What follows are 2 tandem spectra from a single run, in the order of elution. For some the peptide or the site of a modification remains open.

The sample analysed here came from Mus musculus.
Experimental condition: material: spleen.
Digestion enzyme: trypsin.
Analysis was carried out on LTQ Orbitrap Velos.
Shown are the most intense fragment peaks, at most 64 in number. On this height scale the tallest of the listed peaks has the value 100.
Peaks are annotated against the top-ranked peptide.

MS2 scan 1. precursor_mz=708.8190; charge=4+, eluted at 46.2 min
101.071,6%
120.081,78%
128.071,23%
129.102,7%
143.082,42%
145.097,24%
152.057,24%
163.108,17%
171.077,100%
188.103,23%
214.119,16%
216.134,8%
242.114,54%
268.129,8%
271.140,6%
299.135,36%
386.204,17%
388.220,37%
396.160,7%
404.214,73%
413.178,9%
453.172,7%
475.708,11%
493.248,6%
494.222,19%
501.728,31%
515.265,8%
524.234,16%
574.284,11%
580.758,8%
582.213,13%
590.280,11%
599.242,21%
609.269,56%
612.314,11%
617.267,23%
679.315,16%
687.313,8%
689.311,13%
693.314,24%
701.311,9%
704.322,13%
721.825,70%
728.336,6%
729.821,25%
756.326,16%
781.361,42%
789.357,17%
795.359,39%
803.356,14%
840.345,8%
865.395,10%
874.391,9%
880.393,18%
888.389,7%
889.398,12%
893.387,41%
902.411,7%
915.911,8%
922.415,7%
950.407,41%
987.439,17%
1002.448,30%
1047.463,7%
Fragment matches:
388.220: y4
574.284: y6 +GE
756.326: b8
893.387: b9 +H
950.407: b10 +G
475.708: b10^2
1047.463: b11 +P
524.234: b11^2
580.758: b12^2 +P[+15.9949]
609.269: b13^2 +G
701.311: b15^2 +P[+15.9949]A
729.821: b16^2 +G
803.356: b17^2 +F
888.389: b19^2 +P[+15.9949]G
129.102: y1-H2O
728.336: a8
865.395: a9
922.415: a10
704.322: prec-H2O^4
242.114: internal GP[+15.9949]A
268.129: internal GPP[+15.9949]
299.135: internal P[+15.9949]GQ
413.178: internal P[+15.9949]GQN
599.242: internal P[+15.9949]GQNGE
101.071: immonium Q
120.081: immonium F
First choice: GGP[+15.9949]GERGEHGPP[+15.9949]GP[+15.9949]AGFP[+15.9949]GAP[+15.9949]GQNGEP[+15.9949]GAK 35%

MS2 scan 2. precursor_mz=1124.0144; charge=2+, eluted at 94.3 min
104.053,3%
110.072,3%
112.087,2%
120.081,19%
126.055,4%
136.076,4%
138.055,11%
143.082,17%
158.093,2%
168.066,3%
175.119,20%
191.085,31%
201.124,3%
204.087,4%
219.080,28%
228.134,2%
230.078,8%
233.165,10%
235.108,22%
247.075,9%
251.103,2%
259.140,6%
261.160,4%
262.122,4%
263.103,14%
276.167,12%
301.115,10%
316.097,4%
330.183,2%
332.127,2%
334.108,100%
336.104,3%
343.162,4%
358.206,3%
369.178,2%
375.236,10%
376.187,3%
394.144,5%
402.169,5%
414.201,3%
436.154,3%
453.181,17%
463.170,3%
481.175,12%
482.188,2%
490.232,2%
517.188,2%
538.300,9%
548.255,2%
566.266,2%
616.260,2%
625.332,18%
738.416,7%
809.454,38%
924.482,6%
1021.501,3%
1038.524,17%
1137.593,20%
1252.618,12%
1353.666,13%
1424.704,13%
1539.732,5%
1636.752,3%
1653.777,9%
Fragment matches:
175.119: y1 +R
276.167: y2 +T
375.236: y3 +V
538.300: y4 +Y
625.332: y5 +S
738.416: y6 +L
809.454: y7 +A
924.482: y8 +D
1038.524: y9 +N
1137.593: y10 +V
1252.618: y11 +D
1353.666: y12 +T
1424.704: y13 +A
1539.732: y14 +D
1653.777: y15 +N
219.080: b2 +SM
334.108: b3 +D
481.175: b4 +F
158.093: y1-NH3
259.140: y2-NH3
358.206: y3-NH3
1021.501: y9-NH3
1636.752: y15-NH3
316.097: b3-H2O
463.170: b4-H2O
191.085: a2
453.181: a4
201.124: internal LS
228.134: internal IN
230.078: internal ND
233.165: internal FI-CO
235.108: internal DF-CO
247.075: internal MD
251.103: internal SY
261.160: internal FI
263.103: internal DF
301.115: internal NDA
343.162: internal IND
376.187: internal DFI
394.144: internal MDF
414.201: internal INDA
490.232: internal DFIN
104.053: immonium M
112.087: immonium R-NH3
120.081: immonium F
136.076: immonium Y
First choice: SMDFINDATDVNDALSYVTR 99%